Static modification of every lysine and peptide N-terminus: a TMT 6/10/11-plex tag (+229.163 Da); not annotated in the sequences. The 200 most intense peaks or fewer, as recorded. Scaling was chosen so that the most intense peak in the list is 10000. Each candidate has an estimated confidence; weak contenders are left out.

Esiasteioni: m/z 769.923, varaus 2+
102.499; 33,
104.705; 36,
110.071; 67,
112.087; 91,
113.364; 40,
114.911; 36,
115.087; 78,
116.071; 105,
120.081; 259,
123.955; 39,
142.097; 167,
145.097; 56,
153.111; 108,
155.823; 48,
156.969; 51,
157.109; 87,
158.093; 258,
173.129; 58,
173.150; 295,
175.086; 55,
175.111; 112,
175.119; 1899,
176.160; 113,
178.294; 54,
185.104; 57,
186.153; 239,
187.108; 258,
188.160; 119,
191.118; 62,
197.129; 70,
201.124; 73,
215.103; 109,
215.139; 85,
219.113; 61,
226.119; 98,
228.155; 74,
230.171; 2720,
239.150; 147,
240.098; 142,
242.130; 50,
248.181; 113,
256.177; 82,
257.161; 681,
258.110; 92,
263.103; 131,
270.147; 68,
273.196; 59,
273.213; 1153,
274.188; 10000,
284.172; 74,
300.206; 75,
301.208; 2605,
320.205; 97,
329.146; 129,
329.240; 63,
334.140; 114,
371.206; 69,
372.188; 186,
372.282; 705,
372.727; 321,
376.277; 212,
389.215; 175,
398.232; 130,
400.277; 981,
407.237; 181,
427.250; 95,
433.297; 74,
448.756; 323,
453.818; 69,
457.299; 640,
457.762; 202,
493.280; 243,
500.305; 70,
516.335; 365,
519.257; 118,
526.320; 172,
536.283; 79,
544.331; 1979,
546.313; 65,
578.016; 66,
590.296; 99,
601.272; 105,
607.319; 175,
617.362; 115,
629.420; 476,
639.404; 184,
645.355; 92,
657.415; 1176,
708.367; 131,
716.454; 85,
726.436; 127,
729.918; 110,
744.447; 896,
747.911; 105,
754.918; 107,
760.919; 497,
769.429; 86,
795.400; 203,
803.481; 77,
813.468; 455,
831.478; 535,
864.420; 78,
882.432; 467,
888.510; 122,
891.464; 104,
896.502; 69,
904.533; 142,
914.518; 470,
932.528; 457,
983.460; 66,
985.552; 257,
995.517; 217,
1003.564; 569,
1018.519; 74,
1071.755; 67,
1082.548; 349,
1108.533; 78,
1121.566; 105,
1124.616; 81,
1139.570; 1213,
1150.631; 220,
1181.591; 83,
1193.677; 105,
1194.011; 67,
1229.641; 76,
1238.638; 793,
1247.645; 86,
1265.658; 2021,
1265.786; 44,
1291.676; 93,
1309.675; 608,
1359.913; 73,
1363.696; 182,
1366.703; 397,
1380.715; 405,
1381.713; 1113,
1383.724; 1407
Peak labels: 175.119 is y1, 274.188 is y2, 389.215 is y3, 536.283 is y4, 607.319 is y5, 708.367 is y6, 795.400 is y7, 882.432 is y8, 995.517 is y9, 1082.548 is y10, 1139.570 is y11, 1238.638 is y12, 301.208 is b1, 400.277 is b2, 457.299 is b3, 544.331 is b4, 657.415 is b5, 744.447 is b6, 831.478 is b7, 932.528 is b8, 1003.564 is b9, 1150.631 is b10, 1265.658 is b11, 157.109 is y1-H2O, 158.093 is y1-NH3, 256.177 is y2-H2O, 257.161 is y2-NH3, 371.206 is y3-H2O, 372.188 is y3-NH3, 519.257 is y4-NH3, 590.296 is y5-NH3, 864.420 is y8-H2O, 1121.566 is y11-H2O, 526.320 is b4-H2O, 639.404 is b5-H2O, 726.436 is b6-H2O, 813.468 is b7-H2O, 914.518 is b8-H2O, 985.552 is b9-H2O, 1247.645 is b11-H2O, 273.213 is a1, 372.282 is a2, 516.335 is a4, 629.420 is a5, 716.454 is a6, 803.481 is a7, 904.533 is a8, 760.919 is parent-H2O^2+, 173.129 is int SI-CO, 187.108 is int DV-CO, 191.118 is int AF-CO, 201.124 is int SI, 215.103 is int DV, 219.113 is int AF, 263.103 is int FD, 334.140 is int AFD, 112.087 is immonium R-NH3, 120.081 is immonium F, 230.171 is whole tag
Best match: AVGSISSTAFDVR (high, 99%)
Modified residues: only the fixed ones | Formula: C64[13C]4H112N17[15N]O22 | Intensity explained: 77%

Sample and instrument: Origin (species): Canis lupus familiaris. Conditions of this sample: strain: MDCK-II. Digestion enzyme: trypsin. The instrument used was Orbitrap Fusion Lumos.